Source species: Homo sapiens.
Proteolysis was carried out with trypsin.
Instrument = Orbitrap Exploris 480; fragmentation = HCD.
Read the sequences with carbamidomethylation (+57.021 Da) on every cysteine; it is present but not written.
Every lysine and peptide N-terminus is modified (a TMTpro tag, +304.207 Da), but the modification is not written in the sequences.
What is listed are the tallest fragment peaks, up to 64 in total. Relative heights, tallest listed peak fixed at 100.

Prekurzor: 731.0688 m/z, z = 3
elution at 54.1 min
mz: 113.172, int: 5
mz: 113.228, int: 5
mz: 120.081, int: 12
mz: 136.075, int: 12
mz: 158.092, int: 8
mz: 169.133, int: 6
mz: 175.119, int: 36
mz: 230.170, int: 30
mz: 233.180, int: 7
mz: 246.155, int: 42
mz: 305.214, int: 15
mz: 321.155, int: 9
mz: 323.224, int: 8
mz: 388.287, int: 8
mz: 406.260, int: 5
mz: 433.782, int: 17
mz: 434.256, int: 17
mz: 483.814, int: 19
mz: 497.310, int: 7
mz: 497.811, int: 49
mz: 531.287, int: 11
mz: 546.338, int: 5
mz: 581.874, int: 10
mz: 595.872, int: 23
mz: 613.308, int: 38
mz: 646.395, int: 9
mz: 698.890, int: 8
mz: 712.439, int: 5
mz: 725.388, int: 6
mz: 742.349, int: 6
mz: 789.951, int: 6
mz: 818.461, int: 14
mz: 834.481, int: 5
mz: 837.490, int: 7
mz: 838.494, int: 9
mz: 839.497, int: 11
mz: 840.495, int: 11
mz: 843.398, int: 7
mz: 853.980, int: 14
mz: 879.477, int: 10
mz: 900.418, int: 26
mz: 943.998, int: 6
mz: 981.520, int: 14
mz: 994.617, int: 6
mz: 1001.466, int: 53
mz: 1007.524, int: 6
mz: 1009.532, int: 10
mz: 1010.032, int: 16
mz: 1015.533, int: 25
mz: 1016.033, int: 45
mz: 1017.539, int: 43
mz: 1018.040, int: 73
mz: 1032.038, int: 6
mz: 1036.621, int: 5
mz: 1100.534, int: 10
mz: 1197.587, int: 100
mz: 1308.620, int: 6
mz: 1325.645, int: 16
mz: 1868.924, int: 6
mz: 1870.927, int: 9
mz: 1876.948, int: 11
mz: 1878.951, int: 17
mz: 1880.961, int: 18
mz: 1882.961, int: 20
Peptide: EKQPVTGTEGAFYR (confidence 99%)
PTMs: only the fixed ones | Formula: C86[13C]14H157N21[15N]4O29 | Calculated monoisotopic mass: 2190.1930 Da | Precursor mass error: -3.8 ppm | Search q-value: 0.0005 | Source protein: LIM and cysteine-rich domains protein 1 (LMCD1, Q9NZU5) | Protein's organism: Homo sapiens
Fragment assignments: 175.119: y1, 613.308: y5, 742.349: y6, 843.398: y7, 900.418: y8, 1001.466: y9, 1100.534: y10, 1197.587: y11, 1325.645: y12, 879.477: y13 2+, 434.256: b1, 433.782: b2 2+, 994.617: b3, 497.811: b3 2+, 546.338: b4 2+, 595.872: b5 2+, 646.395: b6 2+, 789.951: b9 2+, 818.461: b10 2+, 853.980: b11 2+, 158.092: y1-NH3, 321.155: y2-NH3, 1308.620: y12-NH3, 406.260: a1, 725.388: p-NH3 3+, 120.081: imm(F), 136.075: imm(Y), 305.214: tag ion